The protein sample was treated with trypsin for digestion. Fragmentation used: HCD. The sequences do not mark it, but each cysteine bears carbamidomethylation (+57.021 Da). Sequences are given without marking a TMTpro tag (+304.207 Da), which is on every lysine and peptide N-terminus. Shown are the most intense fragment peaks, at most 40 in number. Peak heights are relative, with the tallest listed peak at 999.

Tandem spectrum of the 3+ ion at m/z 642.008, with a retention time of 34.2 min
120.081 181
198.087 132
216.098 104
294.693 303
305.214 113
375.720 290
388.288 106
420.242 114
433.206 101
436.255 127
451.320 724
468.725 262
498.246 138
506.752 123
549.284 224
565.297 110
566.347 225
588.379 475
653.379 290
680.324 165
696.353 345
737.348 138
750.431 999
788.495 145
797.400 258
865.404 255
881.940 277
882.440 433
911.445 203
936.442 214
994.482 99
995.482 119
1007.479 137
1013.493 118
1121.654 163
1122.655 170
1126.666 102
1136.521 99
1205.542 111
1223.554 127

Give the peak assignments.
* 451.320 = y1 +K
* 588.379 = y2 +H
* 294.693 = y2^2+
* 788.495 = y4 +SL
* 436.255 = b1 +M
* 565.297 = b2 +E
* 680.324 = b3 +D
* 737.348 = b4 +G
* 865.404 = b5 +Q
* 936.442 = b6 +A
* 1007.479 = b7 +A
* 1136.521 = b8 +E
* 1223.554 = b9 +S
* 1205.542 = b9-H2O
* 305.214 = cleaved tag

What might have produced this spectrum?
MEDGQAAESLHK, 99%
Probable second peptide in the scan: DEFTNTCPSDK [z=3] - b2 549.284, y2 566.347, y3 653.379, b3 696.353, y4 750.431, b4 797.400, b5 911.445